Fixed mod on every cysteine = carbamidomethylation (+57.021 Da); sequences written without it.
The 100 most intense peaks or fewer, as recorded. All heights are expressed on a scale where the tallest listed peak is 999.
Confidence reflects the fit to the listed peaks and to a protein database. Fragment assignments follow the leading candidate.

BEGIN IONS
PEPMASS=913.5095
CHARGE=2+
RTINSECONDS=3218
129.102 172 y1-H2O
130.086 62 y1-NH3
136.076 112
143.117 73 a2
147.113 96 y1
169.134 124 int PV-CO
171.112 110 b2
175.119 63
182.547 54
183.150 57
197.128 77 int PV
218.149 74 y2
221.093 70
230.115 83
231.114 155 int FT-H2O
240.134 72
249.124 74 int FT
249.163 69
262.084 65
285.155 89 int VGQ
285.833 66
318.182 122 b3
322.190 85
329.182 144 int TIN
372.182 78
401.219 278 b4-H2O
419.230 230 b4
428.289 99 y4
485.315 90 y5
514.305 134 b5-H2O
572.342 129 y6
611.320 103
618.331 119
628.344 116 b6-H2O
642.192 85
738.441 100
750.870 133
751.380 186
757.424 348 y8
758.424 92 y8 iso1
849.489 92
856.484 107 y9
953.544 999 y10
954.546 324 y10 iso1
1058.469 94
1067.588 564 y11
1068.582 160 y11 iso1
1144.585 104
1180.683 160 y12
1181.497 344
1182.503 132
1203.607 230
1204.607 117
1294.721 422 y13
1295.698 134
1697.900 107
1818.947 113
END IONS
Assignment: GIFTINLNPVGQSGPLAK
Estimated probability: 0.90
Molecular formula: C83H136N22O24 | Theoretical neutral mass: 1825.0098 Da | Precursor error: -2.9 ppm | Explained intensity: 65% | Bond coverage: 14 of 17 | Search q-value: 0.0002 | From protein: PTS system, glucitol/sorbitol-specific, IIBC component (ANACAC_02590, B0MG80) | Organism: Anaerostipes caccae

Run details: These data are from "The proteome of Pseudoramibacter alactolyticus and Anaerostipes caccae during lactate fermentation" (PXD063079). The study's record names Anaerostipes caccae and Pseudoramibacter alactolyticus. Experimental condition: material: cells; time: mid-exponential phase. Protease for the digest: trypsin. Acquisition: HCD on Q Exactive.